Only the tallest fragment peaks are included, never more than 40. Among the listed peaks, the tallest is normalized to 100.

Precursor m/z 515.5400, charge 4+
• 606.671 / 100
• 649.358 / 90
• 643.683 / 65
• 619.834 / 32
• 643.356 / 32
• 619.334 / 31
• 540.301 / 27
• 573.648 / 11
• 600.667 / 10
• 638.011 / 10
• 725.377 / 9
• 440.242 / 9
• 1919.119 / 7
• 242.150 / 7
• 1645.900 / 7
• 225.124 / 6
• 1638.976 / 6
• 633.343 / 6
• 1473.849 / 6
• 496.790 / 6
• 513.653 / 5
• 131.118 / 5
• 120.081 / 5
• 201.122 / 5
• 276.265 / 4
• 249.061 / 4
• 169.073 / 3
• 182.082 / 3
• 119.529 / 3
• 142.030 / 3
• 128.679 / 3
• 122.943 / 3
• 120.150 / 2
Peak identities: 120.081 (Imm-F); 201.122 (internal SL); 225.124 (b2-NH3); 242.150 (b2); 440.242 (y7^2); 496.790 (y8^2); 540.301 (y9^2); 573.648 (y15^3); 606.671 (y16^3); 619.334 (y11^2); 619.834 (y11^2 isotope); 633.343 (y5-NH3); 649.358 (y17^3); 725.377 (y13^2)
Possible identities:
1. IQVRLPDGTSLTQTFRAR | 90%
Mods: none; Elemental formula: C89H151N29O27; Precursor mass error: -1.2 ppm; Share of listed intensity explained: 65%; Backbone bonds with an ion: 8 of 17; Residues the ladder does not order: R4-L5, P6-D7, G8-T9, T12-R18

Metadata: Derived from Homo sapiens. Digestion protease: trypsin. Fragmentation by HCD.